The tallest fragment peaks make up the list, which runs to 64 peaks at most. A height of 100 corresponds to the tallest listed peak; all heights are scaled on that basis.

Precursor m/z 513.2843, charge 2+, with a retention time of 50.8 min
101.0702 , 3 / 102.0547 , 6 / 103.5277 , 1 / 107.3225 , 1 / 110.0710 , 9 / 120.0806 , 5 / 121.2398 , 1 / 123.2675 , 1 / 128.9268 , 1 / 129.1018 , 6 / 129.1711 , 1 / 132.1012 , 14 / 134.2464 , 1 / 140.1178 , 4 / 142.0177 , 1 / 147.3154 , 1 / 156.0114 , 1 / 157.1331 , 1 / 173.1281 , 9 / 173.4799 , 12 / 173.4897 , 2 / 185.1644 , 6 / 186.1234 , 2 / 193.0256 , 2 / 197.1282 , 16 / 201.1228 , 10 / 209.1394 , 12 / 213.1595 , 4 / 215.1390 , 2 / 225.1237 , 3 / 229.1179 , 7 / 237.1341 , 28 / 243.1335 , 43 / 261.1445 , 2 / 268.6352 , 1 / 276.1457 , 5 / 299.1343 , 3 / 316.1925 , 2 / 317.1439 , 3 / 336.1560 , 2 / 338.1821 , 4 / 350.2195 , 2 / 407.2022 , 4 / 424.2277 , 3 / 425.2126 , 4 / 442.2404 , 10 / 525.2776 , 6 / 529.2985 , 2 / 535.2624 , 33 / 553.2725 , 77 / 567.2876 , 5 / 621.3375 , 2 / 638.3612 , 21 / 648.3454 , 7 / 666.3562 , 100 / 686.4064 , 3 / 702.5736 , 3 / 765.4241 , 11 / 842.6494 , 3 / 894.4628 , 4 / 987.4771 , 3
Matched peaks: 132.10 y1 | 261.14 y2 | 237.13 b2 | 338.18 b3 | 425.21 b4 | 553.27 b5 | 666.36 b6 | 765.42 b7 | 894.46 b8 | 243.13 y2-H2O | 407.20 b4-H2O | 535.26 b5-H2O | 648.35 b6-H2O | 209.14 a2 | 525.28 a5 | 638.36 a6 | 173.13 internal VT-CO | 185.16 internal IV-CO | 201.12 internal VT | 213.16 internal IV | 229.12 internal VE | 299.13 internal TSQ-H2O | 317.14 internal TSQ | 101.07 immonium Q | 102.05 immonium E | 110.07 immonium H
Assignment: HVTSQIVEL (prob. 99%)
Formula: C45H76N12O15 | Calculated monoisotopic mass: 1024.5553 Da | Precursor mass error: -1.2 ppm | Bond coverage: 7 of 8 | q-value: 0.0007 | Source protein: Nck-associated protein 1-like (NCKAP1L, P55160) | Observed mass: 1024.554 Da

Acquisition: The sample was prepared from Homo sapiens. Sample conditions: run type: fraction series; strain: SK-N-MC expressing HLA-A*02:01; material: cells; health: Ewing sarcoma; treatment: untreated; extract: HLA class I peptides (bb7.2 immunoprecipitation); fraction: 9. Take into account that no protease digestion was applied to these peptides. The spectra were recorded on Orbitrap Fusion.